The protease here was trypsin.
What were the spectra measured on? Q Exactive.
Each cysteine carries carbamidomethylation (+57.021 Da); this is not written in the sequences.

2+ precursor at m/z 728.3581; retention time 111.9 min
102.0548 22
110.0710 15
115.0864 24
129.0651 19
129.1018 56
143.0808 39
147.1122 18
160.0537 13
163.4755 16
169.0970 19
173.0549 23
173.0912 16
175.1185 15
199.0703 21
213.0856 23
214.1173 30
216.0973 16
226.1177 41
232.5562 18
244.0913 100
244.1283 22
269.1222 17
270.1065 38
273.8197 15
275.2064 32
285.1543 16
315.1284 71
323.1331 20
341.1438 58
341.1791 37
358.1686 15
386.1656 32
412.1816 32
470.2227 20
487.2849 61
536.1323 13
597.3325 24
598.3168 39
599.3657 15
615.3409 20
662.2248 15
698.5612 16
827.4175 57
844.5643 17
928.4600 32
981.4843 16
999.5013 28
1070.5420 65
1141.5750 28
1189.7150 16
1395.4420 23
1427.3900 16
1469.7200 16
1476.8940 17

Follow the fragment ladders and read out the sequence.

Precursor m/z 728.3581, charge 2+, neutral mass 1454.702 Da.

Start at 19.018 (water plus a proton) and follow the y series from the C-terminus:
y1 147.1122: +128.0944 = K
y2 275.2064: +128.0942 = K
y4 487.2849: +212.0785 = possibly D + P
y5 615.3409: +128.0560 = Q
y7 827.4175: +212.0766 = possibly D + P
y8 928.4600: +101.0425 = T
y9 999.5013: +71.0413 = A
y10 1070.5420: +71.0407 = A
y11 1141.5750: +71.0330 = A
From the last y ion up to MH+: 314.13 = possibly Q + W

Reading from the N-terminal end, the b series starts at a proton (1.007):
b2 173.0549: +172.0476 = possibly D + G
b3 244.0913: +71.0364 = A
b4 315.1284: +71.0371 = A
b5 386.1656: +71.0372 = A

These steps get as far as <gap 172.0476>AAAAAT<gap 212.0766>Q<gap 212.0785>KK, leaving the gaps open.

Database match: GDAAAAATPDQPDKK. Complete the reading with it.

172.0476 Da is GD, whose residues add up to 172.048.
212.0766 Da is PD, whose residues add up to 212.080.
212.0785 Da is PD, whose residues add up to 212.080.
Whole peptide: calculated 1454.700 Da, measured 1454.702.

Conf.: almost certain, 99%
Peaks accounted for: 115.0864 (int(AA-CO)), 129.1018 (y1-H2O), 143.0808 (int(AA)), 147.1122 (y1), 173.0549 (b2), 173.0912 (int(AT)), 213.0856 (int(PD)), 214.1173 (int(AAA)), 216.0973 (a3), 226.1177 (int(QP)), 244.0913 (b3), 244.1283 (int(DK)), 275.2064 (y2), 285.1543 (int(AAAA)), 315.1284 (b4), 341.1438 (int(PDQ)), 341.1791 (int(PDK)), 358.1686 (a5), 386.1656 (b5), 487.2849 (y4), 597.3325 (y5-H2O), 598.3168 (y5-NH3), 615.3409 (y5), 827.4175 (y7), 928.4600 (y8), 999.5013 (y9), 1070.5420 (y10), 1141.5750 (y11)